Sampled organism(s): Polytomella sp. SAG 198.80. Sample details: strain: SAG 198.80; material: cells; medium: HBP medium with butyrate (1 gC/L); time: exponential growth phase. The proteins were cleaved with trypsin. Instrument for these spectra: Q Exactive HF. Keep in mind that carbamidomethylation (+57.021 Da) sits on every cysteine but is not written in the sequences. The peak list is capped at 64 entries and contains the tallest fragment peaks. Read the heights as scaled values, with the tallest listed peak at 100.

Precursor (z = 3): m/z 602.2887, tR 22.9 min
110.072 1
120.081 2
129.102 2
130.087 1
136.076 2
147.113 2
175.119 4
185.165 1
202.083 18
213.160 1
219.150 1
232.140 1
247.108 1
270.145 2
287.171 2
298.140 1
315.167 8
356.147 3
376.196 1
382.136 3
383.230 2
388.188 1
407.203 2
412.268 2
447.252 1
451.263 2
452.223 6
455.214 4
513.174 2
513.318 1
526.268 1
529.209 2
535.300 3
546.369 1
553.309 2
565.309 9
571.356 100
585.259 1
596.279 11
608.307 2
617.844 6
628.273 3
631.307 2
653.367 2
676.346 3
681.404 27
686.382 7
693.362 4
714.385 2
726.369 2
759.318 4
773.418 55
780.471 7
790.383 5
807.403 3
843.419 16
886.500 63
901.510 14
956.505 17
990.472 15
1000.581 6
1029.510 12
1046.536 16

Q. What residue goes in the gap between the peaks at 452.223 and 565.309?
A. Subtraction gives 113.086, which matches the residue mass of leucine or isoleucine (L/I) (113.084).

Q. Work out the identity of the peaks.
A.
  175.119 y1
  452.223 y3
  565.309 y4
  693.362 y5
  807.403 y6
  1046.536 y9
  628.273 b5
  759.318 b6
  676.346 y5-NH3
  790.383 y6-NH3
  1029.510 y9-NH3
  219.150 a2
  596.279 precursor-H2O^3
  110.072 immonium H
  120.081 immonium F
  136.076 immonium Y

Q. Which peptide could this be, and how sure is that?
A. VFDEHMPAANQLYNR
Match confidence: 0.99

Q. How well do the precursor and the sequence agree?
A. Calculated m/z 602.2860 implies an error of +4.4 ppm.

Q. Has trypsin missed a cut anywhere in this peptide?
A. None.